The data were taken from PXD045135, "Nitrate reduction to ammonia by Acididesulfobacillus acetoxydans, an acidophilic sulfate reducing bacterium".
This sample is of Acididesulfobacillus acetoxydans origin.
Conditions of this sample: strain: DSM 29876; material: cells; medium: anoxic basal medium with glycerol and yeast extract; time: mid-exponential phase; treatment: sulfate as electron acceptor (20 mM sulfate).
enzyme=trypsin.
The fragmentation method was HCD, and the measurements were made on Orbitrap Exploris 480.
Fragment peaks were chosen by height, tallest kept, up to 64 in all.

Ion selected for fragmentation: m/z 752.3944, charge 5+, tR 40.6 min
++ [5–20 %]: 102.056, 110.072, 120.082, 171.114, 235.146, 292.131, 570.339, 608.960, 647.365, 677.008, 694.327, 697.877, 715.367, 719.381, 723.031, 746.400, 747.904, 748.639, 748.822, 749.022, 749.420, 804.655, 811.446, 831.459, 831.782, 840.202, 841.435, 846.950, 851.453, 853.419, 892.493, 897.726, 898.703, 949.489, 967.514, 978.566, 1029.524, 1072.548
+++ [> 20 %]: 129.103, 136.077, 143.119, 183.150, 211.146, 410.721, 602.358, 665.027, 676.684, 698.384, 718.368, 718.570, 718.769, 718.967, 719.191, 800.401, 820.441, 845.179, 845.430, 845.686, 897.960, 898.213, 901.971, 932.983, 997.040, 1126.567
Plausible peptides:
1. AVPIYQTSSYVFRDTEHAANLFGLKEPGNIYTR (prob. 0.90)
PTMs: none; Monoisotopic mass: 3756.8900 Da; Precursor mass error: +12.1 ppm; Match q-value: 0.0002; Taxon: Acididesulfobacillus acetoxydans; Order not fixed by the main ion series: A1-V2, P3-I4, Y5-Q6, T7-A18, N20-L21, F22-K25, P27-R33
What each peak is:
m/z 718.769: y31^5 iso2
m/z 718.570: y31^5 iso1
m/z 718.368: y31^5
m/z 143.119: a2
m/z 820.441: y7
m/z 718.967: y31^5 iso3
m/z 136.077: imm. Y
m/z 410.721: y7^2
m/z 698.384: y12^2 iso1
m/z 1126.567: y29^3
m/z 1029.524: y27^3
m/z 949.489: y8
m/z 747.904: b13-H2O^2
m/z 697.877: y12^2
m/z 171.114: b2
m/z 846.950: y15^2
m/z 811.446: y14^2
m/z 110.072: imm. H
m/z 120.082: imm. F
m/z 102.056: imm. E